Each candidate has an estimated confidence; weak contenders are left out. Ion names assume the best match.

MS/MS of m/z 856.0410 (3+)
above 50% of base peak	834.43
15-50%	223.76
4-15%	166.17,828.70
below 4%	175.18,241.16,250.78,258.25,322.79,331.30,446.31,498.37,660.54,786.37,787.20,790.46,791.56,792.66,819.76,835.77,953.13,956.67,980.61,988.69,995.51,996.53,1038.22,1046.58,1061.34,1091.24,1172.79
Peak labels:
175.18: y1
331.30: y2
166.17: y2^2
446.31: y3
223.76: y3^2
995.51: b9
834.43: y13-H2O^2
996.53: b9 M+1
Putative IDs:
1) YRTTSSANNPNLMYQDEC(diox)DRR, probability 0.30
2) YRTTSSANNPNLM(diox)YQDECDRR, probability 0.05
Measured neutral mass: 2565.101 Da

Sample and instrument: Material from Homo sapiens was analysed. Experimental condition: strain: HEK293T; material: cells; extract: GFP-Trap immunoprecipitate, on-bead tryptic digest. Protease: trypsin. Acquired on Orbitrap Fusion with HCD. Fragment masses are of low resolution, good to about 0.5 m/z.